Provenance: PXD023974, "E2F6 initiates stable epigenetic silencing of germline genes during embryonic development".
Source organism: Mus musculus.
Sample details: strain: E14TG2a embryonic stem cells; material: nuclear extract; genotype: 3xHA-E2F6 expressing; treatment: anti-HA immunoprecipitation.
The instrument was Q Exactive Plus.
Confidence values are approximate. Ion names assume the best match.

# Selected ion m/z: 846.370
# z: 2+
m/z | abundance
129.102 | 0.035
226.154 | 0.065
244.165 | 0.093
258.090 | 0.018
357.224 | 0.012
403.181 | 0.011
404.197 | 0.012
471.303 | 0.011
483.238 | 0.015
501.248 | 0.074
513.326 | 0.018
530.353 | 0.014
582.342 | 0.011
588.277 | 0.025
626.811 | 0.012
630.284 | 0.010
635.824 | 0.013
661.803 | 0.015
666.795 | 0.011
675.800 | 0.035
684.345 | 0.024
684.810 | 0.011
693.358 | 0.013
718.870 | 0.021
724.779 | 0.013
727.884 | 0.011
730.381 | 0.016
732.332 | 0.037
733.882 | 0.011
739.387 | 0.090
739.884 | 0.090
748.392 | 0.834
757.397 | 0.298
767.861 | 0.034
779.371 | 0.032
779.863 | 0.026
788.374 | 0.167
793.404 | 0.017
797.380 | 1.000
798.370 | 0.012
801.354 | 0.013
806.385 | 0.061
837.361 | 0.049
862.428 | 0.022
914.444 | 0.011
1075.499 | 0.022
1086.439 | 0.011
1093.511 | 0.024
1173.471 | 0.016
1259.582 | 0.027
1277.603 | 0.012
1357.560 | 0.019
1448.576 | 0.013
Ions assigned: y2 (244.17); y3 (404.20); y4 (501.25); y5 (588.28); y7 (732.33); b3 (357.22); b4 (513.33); b6 (793.40); b12 (1448.58); b12^2+ (724.78); y1-H2O (129.10); y2-H2O (226.15); y4-H2O (483.24); y8-H3PO4 (801.35); y9-H3PO4 (914.44); b5-H3PO4 (582.34); b7-H3PO4 (862.43); b9-H2O (1086.44); b10-H3PO4 (1093.51); b10-H2O (1173.47); b12-H3PO4^2+ (675.80); prec-H3PO4^2+ (797.38); prec-H2O^2+ (837.36); internal-PC(+57.02) (258.09)
Candidates, best first:
  SLRRS(+79.97)LS(+79.97)GSSPC(+57.02)PK (strong)
Mods: phosphorylation on S5, phosphorylation on S7 and carbamidomethylation on C12; Elemental formula: C62H112N22O27P2S; Calculated monoisotopic mass: 1690.7263 Da; Organism: Mus musculus; Neutral mass: 1690.725 Da